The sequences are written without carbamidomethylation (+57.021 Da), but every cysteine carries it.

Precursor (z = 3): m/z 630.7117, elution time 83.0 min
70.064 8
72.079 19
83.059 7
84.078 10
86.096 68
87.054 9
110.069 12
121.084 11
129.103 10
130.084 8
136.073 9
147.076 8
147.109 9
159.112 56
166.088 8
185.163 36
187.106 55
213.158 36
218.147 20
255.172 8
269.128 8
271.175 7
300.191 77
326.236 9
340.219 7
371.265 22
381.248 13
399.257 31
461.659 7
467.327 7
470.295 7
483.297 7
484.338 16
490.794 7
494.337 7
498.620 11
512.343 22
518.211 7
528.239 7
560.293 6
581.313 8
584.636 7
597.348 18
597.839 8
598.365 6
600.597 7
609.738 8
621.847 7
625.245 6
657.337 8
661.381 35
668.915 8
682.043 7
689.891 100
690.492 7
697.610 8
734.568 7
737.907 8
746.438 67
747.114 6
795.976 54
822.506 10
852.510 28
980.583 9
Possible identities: {"SVLVLGGAGGVGTHIIQLAK": 0.90}
Modified residues: none
Elemental formula: C85H148N24O24
Theoretical neutral mass: 1889.1098 Da
Matched intensity: 73%
Bonds covered: 9 of 19
Observed mass: 1889.113 Da
Order not shown by the fragments: S1-V2, G7-A8, G9-V11, G12-T13, H14-L18, A19-K20
Fragment assignments: 218.15 -> y2, 822.51 -> y7, 980.58 -> y9, 490.79 -> y9^2, 597.35 -> y12^2, 661.38 -> y14^2, 689.89 -> y15^2, 746.44 -> y16^2, 795.98 -> y17^2, 852.51 -> y18^2, 187.11 -> b2, 300.19 -> b3, 399.26 -> b4, 512.34 -> b5, 129.10 -> y1-H2O, 130.08 -> y1-NH3, 381.25 -> b4-H2O, 494.34 -> b5-H2O, 159.11 -> a2, 371.27 -> a4, 185.16 -> int(VL-CO), 213.16 -> int(VL), 72.08 -> V immonium, 86.10 -> L/I immonium, 110.07 -> H immonium

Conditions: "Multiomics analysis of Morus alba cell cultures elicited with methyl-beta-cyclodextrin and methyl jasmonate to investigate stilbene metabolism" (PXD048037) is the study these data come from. Material from Morus alba was analysed. Experimental condition: material: suspension culture cells; extract: total protein, phenol extraction, tryptic digest. The proteins were cleaved with trypsin. Spectra from 6550 iFunnel Q-TOF LC/MS, fragmentation method CID.